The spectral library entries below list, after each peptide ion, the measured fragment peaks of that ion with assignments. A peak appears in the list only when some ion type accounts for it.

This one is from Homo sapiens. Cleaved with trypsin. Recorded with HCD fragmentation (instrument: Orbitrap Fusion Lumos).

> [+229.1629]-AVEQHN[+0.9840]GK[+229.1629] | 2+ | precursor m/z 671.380
(110.071 27) imm. H, (230.170 398) tag ion, (273.212 97) a1, (301.207 280) b1, (343.195 31) y4^2, (372.281 62) a2, (376.275 81) y1, (400.276 205) b2, (433.297 999) y2, (501.325 63) a3,
(521.282 22) y7^2, (529.318 317) b3, (531.295 30) y3-17, (548.324 506) y3, (629.382 93) a4, (657.376 313) b4, (662.374 160) precursor-18^2, (662.868 76) precursor-17^2, (667.376 47) y4-18, (685.382 209) y4,
(766.442 114) a5, (794.434 232) b5, (796.417 53) y5-17, (909.462 571) b6, (924.476 36) y6-18, (942.483 134) y6, (1041.549 79) y7
Estimated probability: 0.99

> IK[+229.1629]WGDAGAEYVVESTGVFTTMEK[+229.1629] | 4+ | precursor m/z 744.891
(120.080 400) imm. F, (136.075 212) imm. Y, (157.096 81) internal-GV, (159.077 50) internal-TG, (159.091 162) imm. W, (229.118 82) internal-VE, (230.170 325) tag ion, (235.144 67) internal-YV-28, (263.139 53) internal-YV, (293.113 67) internal-EY,
(316.148 63) internal-VES, (329.146 61) internal-AGAE, (359.135 108) internal-WGD, (376.276 592) y1, (471.350 241) b2, (479.275 50) b7^2, (487.308 62) y2-18, (505.318 999) y2, (514.789 156) b8^2, (579.311 397) b9^2,
(636.359 808) y3, (660.843 446) b10^2, (701.373 49) b11-18^2, (710.377 330) b11^2, (716.393 114) internal-K[+229.1629]WGD, (737.407 620) y4, (759.911 131) b12^2, (829.479 172) b5, (838.454 539) y5, (900.506 109) b6,
(957.531 83) b7, (967.514 110) y6-18, (985.523 403) y6, (1028.579 104) b8, (1141.619 97) y8, (1157.615 270) b9, (1320.678 97) b10, (1419.753 92) b11
Estimated probability: 0.99

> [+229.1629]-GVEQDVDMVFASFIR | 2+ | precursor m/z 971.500
(120.080 274) imm. F, (158.092 60) y1-17, (175.118 620) y1, (230.170 527) tag ion, (233.165 68) internal-FI-28, (259.196 97) a1, (261.161 47) internal-FI, (271.176 157) y2-17, (287.191 449) b1, (288.204 77) y2,
(330.128 47) internal-DVD, (358.265 426) a2, (386.260 428) b2, (418.245 61) y3-17, (435.274 92) y3, (487.308 136) a3, (505.275 92) y4-17, (515.303 598) b3, (522.303 117) y4, (593.345 143) y5,
(615.366 101) a4, (643.358 229) b4, (740.408 242) y6, (758.389 999) b5, (839.475 138) y7, (857.457 190) b6, (962.495 408) precursor-18^2, (1068.527 49) y9-17, (1085.542 307) y9, (1103.523 775) b8,
(1184.611 896) y10, (1202.594 589) b9, (1282.616 55) y11-17, (1299.640 299) y11, (1349.658 143) b10, (1410.677 91) y12-17, (1420.708 139) b11, (1427.696 287) y12, (1489.705 95) b12-18, (1538.731 69) y13-18,
(1556.740 288) y13, (1655.823 68) y14
Estimated probability: 0.99

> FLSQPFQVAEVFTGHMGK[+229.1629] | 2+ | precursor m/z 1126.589
(120.080 373) imm. F, (201.087 52) internal-AE, (216.097 136) internal-SQ, (217.133 244) internal-PF-28, (228.135 48) internal-QV, (230.169 290) tag ion, (233.164 621) a2, (245.128 260) internal-PF, (261.159 437) b2, (276.135 122) internal-FQ,
(300.156 49) internal-VAE, (330.181 114) b3-18, (348.192 97) b3, (373.187 999) internal-QPF, (376.276 188) y1, (428.214 62) internal-QVAE, (433.297 517) y2, (458.242 79) b4-18, (472.255 238) internal-PFQV, (543.289 123) internal-PFQVA,
(564.337 559) y3, (672.336 185) internal-PFQVAE, (701.397 391) y4, (758.415 615) y5, (859.466 485) y6, (888.967 100) y14^2, (889.469 177) y14^2+i, (943.999 55) y15-18^2, (944.492 166) y15-17^2, (988.528 64) y7-18,
(1006.533 856) y7, (1105.601 451) y8, (1216.637 72) y9-18, (1234.648 283) y9, (1305.684 607) y10, (1306.683 611) y10+i, (1404.746 250) y11
Estimated probability: 0.99

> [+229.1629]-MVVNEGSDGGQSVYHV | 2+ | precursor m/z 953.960
(110.071 631) imm. H, (136.076 141) imm. Y, (230.170 438) tag ion, (237.135 139) y2-18, (255.145 999) y2, (273.134 109) internal-YH-28, (301.130 351) internal-YH, (333.216 157) a1, (358.133 96) internal-DGGQ, (361.210 402) b1,
(418.210 389) y3, (460.278 539) b2, (559.348 521) b3, (673.391 306) b4, (802.429 407) b5, (859.445 213) b6, (946.485 110) b7, (1061.511 502) b8, (1118.523 183) b9, (1175.556 300) b10,
(1303.602 224) b11, (1372.643 178) b12-18, (1390.647 279) b12, (1471.697 129) b13-18, (1489.706 198) b13
Estimated probability: 0.99